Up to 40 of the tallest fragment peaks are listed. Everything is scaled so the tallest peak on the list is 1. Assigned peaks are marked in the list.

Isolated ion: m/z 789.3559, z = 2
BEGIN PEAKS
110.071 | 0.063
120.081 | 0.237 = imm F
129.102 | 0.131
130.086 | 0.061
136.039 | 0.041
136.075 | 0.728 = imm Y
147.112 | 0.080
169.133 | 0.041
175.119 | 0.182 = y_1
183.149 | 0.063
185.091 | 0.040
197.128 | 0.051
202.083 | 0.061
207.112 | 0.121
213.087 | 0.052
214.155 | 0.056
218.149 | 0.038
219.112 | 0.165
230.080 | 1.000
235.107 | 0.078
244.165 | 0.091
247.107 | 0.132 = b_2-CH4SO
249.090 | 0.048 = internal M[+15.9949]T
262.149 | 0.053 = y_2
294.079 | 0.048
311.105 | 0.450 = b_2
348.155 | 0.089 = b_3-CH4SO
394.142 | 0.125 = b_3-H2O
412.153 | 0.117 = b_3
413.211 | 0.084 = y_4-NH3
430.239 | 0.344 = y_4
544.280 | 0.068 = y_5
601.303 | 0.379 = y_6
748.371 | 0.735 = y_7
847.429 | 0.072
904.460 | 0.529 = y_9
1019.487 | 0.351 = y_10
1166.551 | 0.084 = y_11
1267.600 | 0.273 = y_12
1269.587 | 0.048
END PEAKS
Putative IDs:
  YM[+15.9949]TFDGVFGNPASR (confidence 99%)
Molecular formula: C70H100N18O22S; Precursor error: -0.5 ppm; Share of listed intensity explained: 68%; Bonds covered: 10 of 13; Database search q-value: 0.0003; Neutral mass: 1576.697 Da; Residues the ladder does not order: Y1-M2, G6-V7, P11-A12

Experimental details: Enzyme: trypsin. Which instrument? Q Exactive. Charge deconvolution was applied to those fragments whose charge was readable.